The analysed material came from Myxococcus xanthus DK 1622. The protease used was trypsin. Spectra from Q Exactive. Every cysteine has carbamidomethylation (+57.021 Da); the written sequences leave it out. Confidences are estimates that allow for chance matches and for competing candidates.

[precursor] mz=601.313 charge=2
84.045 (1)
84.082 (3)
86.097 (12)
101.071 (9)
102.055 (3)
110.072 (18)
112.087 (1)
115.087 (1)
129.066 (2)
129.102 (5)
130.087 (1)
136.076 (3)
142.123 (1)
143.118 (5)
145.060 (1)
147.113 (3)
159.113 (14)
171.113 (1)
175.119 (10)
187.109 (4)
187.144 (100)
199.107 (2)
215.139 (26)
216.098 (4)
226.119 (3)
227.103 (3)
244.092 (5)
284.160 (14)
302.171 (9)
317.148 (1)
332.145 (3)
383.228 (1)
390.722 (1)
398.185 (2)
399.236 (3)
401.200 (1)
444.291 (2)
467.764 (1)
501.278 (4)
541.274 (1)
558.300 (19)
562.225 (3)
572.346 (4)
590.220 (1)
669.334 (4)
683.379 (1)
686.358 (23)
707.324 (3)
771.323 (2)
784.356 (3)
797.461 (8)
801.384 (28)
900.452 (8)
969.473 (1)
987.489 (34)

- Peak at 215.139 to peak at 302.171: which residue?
  Delta = 87.032; match: serine (S) (residue mass 87.032).

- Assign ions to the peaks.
  175.119 (y(1)); 501.278 (y(4)); 558.300 (y(5)); 686.358 (y(6)); 801.384 (y(7)); 401.200 (y(7) 2+); 900.452 (y(8)); 987.489 (y(9)); 215.139 (b(2)); 302.171 (b(3)); 541.274 (y(5)-NH3); 669.334 (y(6)-NH3); 784.356 (y(7)-NH3); 969.473 (y(9)-H2O); 284.160 (b(3)-H2O); 383.228 (b(4)-H2O); 187.144 (a(2)); 159.113 (int SV-CO); 171.113 (int PT-CO); 187.109 (int SV); 199.107 (int PT); 216.098 (int DQ-CO); 244.092 (int DQ); 84.045 (Q-NH3 immonium); 86.097 (L/I immonium); 101.071 (Q immonium); 112.087 (R-NH3 immonium)

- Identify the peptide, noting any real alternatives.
  TISVDQGPTQR
How sure: near certain, 99%

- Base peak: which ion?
  Assignment for m/z 187.144: a(2), i.e. the first 2 residues (TI), charge 1+, minus CO.